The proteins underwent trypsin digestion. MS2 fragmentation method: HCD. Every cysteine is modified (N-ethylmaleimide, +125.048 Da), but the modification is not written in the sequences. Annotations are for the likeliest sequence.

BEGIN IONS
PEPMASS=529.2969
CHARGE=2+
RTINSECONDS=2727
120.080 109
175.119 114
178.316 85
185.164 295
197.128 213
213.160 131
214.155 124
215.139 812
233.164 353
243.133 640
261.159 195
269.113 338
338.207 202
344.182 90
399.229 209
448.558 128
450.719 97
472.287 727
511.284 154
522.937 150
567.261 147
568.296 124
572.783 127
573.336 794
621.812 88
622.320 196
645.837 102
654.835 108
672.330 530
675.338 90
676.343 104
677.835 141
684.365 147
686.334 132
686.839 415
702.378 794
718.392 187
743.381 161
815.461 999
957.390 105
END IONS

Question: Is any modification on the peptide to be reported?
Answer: No modifications to list.

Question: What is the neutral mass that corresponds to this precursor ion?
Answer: Multiplying (m/z − 1.00728) by 2 gives a neutral mass of 1056.579 Da.

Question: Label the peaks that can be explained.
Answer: y1 175.119, y4 472.287, y5 573.336, y6 702.378, y7 815.461, b2 243.133, y6-H2O 684.365, y7-H2O²⁺ 399.229, b3-H2O 338.207, b5-H2O 568.296, a2 215.139, int PV 197.128, int LET 344.182

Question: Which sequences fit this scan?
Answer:
#1 EILETPVTR (prob. 99%)